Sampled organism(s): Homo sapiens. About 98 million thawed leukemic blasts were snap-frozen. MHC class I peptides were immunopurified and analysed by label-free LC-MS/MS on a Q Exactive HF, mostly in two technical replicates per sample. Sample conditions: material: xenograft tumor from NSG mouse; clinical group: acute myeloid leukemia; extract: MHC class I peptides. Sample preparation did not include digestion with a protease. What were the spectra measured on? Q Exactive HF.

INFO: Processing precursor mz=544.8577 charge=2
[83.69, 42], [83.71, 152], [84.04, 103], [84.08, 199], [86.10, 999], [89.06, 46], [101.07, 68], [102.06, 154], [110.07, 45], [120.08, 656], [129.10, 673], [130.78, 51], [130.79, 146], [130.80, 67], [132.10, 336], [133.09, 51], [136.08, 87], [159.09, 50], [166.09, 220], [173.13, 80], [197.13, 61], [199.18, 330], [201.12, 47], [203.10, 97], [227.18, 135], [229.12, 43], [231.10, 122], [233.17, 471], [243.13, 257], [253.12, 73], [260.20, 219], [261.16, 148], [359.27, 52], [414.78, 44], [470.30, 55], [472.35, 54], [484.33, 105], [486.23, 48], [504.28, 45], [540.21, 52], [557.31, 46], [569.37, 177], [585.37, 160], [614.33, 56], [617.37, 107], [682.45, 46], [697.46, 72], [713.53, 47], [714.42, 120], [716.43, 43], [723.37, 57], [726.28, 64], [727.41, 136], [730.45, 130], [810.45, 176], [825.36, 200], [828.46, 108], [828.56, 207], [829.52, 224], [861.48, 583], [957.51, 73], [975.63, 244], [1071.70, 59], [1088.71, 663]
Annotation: 132.10 (y1) | 260.20 (y2) | 359.27 (y3) | 472.35 (y4) | 713.53 (y6) | 828.56 (y7) | 414.78 (y7²⁺) | 261.16 (b2) | 504.28 (b4) | 617.37 (b5) | 730.45 (b6) | 829.52 (b7) | 233.17 (a2) | 1088.71 (parent) | 470.30 (LDKI internal) | 84.08 (K-NH3 immonium) | 86.10 (L/I immonium) | 120.08 (F immonium)
Top hit: FLDKILVKL (confidence 0.99)
Molecular formula: C54H93N11O12
Monoisotopic mass: 1087.7005 Da
Protein: 1-phosphatidylinositol 4,5-bisphosphate phosphodiesterase beta-2 (PLCB2, Q00722)
Position in protein: 147-155